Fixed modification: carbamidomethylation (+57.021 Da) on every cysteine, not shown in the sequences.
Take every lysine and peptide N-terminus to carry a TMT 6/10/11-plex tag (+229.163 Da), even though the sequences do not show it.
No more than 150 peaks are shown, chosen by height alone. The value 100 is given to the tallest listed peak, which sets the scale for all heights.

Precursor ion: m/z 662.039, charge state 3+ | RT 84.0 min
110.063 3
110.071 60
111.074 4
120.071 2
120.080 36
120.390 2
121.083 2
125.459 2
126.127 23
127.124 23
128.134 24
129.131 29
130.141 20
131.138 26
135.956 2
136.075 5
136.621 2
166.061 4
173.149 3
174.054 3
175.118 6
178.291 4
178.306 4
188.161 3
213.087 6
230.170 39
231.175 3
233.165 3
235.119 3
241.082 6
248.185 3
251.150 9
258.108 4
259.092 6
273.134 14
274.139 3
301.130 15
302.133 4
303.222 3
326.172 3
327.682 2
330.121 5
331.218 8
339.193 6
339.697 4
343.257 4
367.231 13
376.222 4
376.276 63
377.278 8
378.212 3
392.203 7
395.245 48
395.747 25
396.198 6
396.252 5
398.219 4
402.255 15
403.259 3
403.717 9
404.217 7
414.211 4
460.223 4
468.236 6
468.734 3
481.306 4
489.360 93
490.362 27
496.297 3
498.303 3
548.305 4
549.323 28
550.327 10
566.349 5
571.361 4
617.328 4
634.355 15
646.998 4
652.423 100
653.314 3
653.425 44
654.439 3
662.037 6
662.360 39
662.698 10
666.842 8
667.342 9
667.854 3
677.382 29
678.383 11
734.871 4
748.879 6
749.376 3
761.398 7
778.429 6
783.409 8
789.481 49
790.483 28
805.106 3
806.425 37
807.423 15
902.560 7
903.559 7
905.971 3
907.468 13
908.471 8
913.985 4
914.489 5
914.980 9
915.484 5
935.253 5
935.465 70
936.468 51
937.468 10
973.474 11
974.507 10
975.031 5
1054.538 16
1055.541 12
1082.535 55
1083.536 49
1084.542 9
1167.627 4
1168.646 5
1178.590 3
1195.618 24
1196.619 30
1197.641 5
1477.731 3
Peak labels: 376.276 y1 +K | 489.360 y2 +L | 652.423 y3 +Y | 789.481 y4 +H | 395.245 y4^2+ | 902.560 y5 +I | 331.218 b1 +T | 402.255 b2 +A | 549.323 b3 +F | 677.382 b4 +Q | 806.425 b5 +E | 935.465 b6 +E | 1082.535 b7 +F | 1195.618 b8 +I | 666.842 b9^2+ +H | 783.409 y10-NH3^2+ | 1178.590 b8-NH3 | 1477.731 b10-H2O | 303.222 a1 | 778.429 a5 | 907.468 a6 | 1054.538 a7 | 1167.627 a8 | 662.037 prec^3+ | 241.082 EE-H2O internal | 251.150 IH internal | 258.108 QE internal | 259.092 EE internal | 273.134 HY-CO internal | 301.130 HY internal | 398.219 FIH internal | 414.211 IHY internal | 110.071 immonium H | 120.080 immonium F | 136.075 immonium Y | 230.170 whole tag | 126.127 tag reporter | 127.124 tag reporter | 128.134 tag reporter | 129.131 tag reporter | 130.141 tag reporter | 131.138 tag reporter | 111.074 immonium H isotope | 121.083 immonium F isotope | 231.175 whole tag isotope | 274.139 HY-CO internal isotope | 302.133 HY internal isotope | 377.278 y1 isotope | 395.747 y4^2+ isotope | 396.252 y4^2+ 2nd isotope | 403.259 b2 isotope | 490.362 y2 isotope | 550.327 b3 isotope | 653.425 y3 isotope | 667.342 b9^2+ isotope | 678.383 b4 isotope | 790.483 y4 isotope | 807.423 b5 isotope | 903.559 y5 isotope | 908.471 a6 isotope | 936.468 b6 isotope | 937.468 b6 2nd isotope | 1055.541 a7 isotope | 1083.536 b7 isotope | 1084.542 b7 2nd isotope | 1196.619 b8 isotope
Leading candidate: TAFQEEFIHYLK
How sure: 0.99
PTMs: only the fixed ones
Calculated monoisotopic mass: 1983.0871 Da
Matched intensity: 81%
Bonds covered: 11 of 11
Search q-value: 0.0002

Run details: The study's record names Homo sapiens and Mus musculus. Conditions of this sample: method: TMT isobaric labelling, high pH reversed-phase fractionation, nanoLC-MS/MS DDA; fraction: fraction 3. Digestion protease: trypsin. Dissociation method: HCD.